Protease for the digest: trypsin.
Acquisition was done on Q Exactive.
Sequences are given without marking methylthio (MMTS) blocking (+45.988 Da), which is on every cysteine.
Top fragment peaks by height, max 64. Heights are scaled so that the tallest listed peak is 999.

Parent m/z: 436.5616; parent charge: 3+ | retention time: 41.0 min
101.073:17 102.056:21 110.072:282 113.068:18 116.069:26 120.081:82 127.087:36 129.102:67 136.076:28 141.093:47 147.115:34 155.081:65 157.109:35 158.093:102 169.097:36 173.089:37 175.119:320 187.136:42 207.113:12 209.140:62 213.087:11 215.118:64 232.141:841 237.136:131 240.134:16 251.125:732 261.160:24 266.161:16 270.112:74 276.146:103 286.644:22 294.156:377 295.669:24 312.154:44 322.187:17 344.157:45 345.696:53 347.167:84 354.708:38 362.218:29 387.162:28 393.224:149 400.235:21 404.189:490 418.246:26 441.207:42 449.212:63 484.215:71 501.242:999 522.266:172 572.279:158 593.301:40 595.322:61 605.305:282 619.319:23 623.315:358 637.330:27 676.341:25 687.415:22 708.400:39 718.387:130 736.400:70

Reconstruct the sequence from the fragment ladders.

Taking the precursor at m/z 436.5616 with its charge of 3+, we get a neutral mass of 1306.663 Da.

In the y series, reading runs from the C-terminus and begins at water plus a proton (19.018):
y1 175.119: +156.101 = R
y2 232.141: +57.022 = G
y3 347.167: +115.026 = D
y4 404.189: +57.022 = G
y5 501.242: +97.053 = P
y6 572.279: +71.037 = A
From the final y ion to the whole peptide (MH+): 735.39 = a stretch of undetermined residues

b series (read from the N-terminus; start 1.007, a proton):
b(n) 294.156: +293.149 = a gap, perhaps H + R
b(n) 393.224: +99.068 = V
b(n) 522.266: +129.042 = E
b(n) 623.315: +101.049 = T
b(n) 736.400: +113.085 = L/I

So far the sequence reads [gap 293.149]VETLAPGDGR, with masses in place of the unread parts. Leu and Ile weigh the same, so both are written L.

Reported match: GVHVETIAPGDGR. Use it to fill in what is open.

The gap of 293.149 is GVH, calculated 293.149.
Peptide mass: 1306.663 Da (calculated).

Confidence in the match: 99%
Ion assignments:
102.056 → E immonium
110.072 → H immonium
127.087 → internal-PG-CO
129.102 → a(2)
155.081 → internal-PG
157.109 → y(1)-H2O
158.093 → y(1)-NH3
169.097 → internal-AP
175.119 → y(1)
209.140 → internal-VH-CO
232.141 → y(2)
237.136 → internal-VH
251.125 → y(5)++
266.161 → a(3)
276.146 → b(3)-H2O
286.644 → y(6)++
294.156 → b(3)
347.167 → y(3)
387.162 → y(4)-NH3
393.224 → b(4)
404.189 → y(4)
484.215 → y(5)-NH3
501.242 → y(5)
522.266 → b(5)
572.279 → y(6)
595.322 → a(6)
605.305 → b(6)-H2O
623.315 → b(6)
708.400 → a(7)
718.387 → b(7)-H2O
736.400 → b(7)